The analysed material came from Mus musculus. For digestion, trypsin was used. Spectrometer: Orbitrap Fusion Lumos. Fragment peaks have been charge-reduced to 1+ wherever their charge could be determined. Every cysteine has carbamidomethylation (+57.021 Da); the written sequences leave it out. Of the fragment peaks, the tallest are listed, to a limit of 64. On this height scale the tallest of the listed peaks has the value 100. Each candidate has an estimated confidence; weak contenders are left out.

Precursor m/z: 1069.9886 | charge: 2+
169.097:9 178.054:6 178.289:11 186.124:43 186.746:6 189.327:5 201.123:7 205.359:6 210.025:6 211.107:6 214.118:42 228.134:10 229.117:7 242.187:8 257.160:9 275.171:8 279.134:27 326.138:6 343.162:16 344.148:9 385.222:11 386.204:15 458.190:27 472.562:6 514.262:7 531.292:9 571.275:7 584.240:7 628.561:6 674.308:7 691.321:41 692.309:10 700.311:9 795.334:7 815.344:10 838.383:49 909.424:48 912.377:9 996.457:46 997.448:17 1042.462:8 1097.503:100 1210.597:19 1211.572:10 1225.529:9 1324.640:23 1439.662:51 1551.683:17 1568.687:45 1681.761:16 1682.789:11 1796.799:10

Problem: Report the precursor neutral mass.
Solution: That works out to 2137.963 Da: (m/z − 1.00728) × 2.

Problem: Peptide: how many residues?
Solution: Its length is 18 residues.

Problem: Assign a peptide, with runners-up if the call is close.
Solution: NVEDLEDNLTSAFCQQQK
Estimated probability: 0.99

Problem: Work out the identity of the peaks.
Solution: {"y2": 275.171, "y4": 531.292, "y5": 691.321, "y6": 838.383, "y7": 909.424, "y8": 996.457, "y9": 1097.503, "y10": 1210.597, "y11": 1324.640, "y12": 1439.662, "y13": 1568.687, "y14": 1681.761, "y15": 1796.799, "b2": 214.118, "b3": 343.162, "b4": 458.190, "b5": 571.275, "b6": 700.311, "b7": 815.344, "b9": 1042.462, "y2-H2O": 257.160, "y3-H2O": 385.222, "y3-NH3": 386.204, "y4-NH3": 514.262, "y13-NH3": 1551.683, "b3-NH3": 326.138, "a2": 186.124, "internal VE-CO": 201.123, "internal VE-H2O": 211.107, "internal NL": 228.134, "internal VE": 229.117}

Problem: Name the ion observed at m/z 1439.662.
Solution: The peak at m/z 1439.662 is the ion y12, which here means the last 12 residues (DNLTSAFCQQQK), charge 1+.

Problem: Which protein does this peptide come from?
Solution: Gene model 773, (NCBI) (Gm773, Q3TML4), residues 130 to 147.

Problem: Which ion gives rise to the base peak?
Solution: The signal at m/z 1097.503 is annotated y9: the last 9 residues (TSAFCQQQK), charge 1+.

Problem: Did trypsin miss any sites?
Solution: There are none.